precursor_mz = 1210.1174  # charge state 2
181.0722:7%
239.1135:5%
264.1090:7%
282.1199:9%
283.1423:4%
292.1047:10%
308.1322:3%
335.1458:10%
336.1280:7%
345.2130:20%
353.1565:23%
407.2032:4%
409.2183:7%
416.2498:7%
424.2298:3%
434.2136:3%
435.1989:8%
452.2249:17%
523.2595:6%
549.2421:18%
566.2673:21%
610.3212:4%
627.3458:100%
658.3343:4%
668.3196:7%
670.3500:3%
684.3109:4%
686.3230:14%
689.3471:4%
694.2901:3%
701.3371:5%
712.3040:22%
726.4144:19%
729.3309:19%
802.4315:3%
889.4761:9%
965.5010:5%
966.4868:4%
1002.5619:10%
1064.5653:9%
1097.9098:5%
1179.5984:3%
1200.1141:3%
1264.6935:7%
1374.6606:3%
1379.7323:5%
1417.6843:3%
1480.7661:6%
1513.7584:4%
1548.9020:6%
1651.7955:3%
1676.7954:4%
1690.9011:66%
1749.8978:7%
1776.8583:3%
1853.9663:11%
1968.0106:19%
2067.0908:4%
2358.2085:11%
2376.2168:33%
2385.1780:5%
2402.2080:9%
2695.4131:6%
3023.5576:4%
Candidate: (+43.01)-HTAVNYPLTDYVLYVPNAPTK
Estimated probability: 90%
PTMs: carbamylation on the N-terminus; Elemental formula: C112H167N27O33; Monoisotopic mass: 2418.2220 Da; Error: -0.7 ppm; Intensity explained: 68%; Bonds covered: 14 of 20; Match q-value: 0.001; Observed mass: 2418.220 Da; Order not fixed by the main ion series: P7-L8, T9-D10, Y11-V12, P16-N17, P19-K21
Assignments:
181.0722:7% b1
239.1135:5% none
264.1090:7% b2-H2O
282.1199:9% b2
283.1423:4% internal PNA
292.1047:10% none
308.1322:3% none
335.1458:10% b3-H2O
336.1280:7% none
345.2130:20% y3
353.1565:23% b3
407.2032:4% none
409.2183:7% none
416.2498:7% y4
424.2298:3% a4
434.2136:3% b4-H2O
435.1989:8% none
452.2249:17% b4
523.2595:6% none
549.2421:18% b5-NH3
566.2673:21% b5
610.3212:4% y6-NH3
627.3458:100% y6
658.3343:4% none
668.3196:7% none
670.3500:3% none
684.3109:4% none
686.3230:14% none
689.3471:4% internal PLTDYV
694.2901:3% none
701.3371:5% a6
712.3040:22% b6-NH3
726.4144:19% y7
729.3309:19% b6
802.4315:3% none
889.4761:9% y8
965.5010:5% none
966.4868:4% none
1002.5619:10% y9
1064.5653:9% none
1097.9098:5% none
1179.5984:3% none
1200.1141:3% none
1264.6935:7% y11
1374.6606:3% none
1379.7323:5% none
1417.6843:3% b12
1480.7661:6% y13
1513.7584:4% none
1548.9020:6% none
1651.7955:3% none
1676.7954:4% b14-NH3
1690.9011:66% y15
1749.8978:7% none
1776.8583:3% none
1853.9663:11% y16
1968.0106:19% y17
2067.0908:4% y18
2358.2085:11% none
2376.2168:33% none
2385.1780:5% none
2402.2080:9% none
2695.4131:6% none
3023.5576:4% none

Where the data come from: The sample was prepared from Nematostella vectensis. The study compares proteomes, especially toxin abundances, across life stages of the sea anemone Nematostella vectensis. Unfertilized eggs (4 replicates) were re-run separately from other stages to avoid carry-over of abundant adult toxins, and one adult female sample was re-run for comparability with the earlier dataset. Digestion was done with trypsin. Analysis was carried out on Q Exactive. Fragment peaks have been charge-reduced to 1+ wherever their charge could be determined.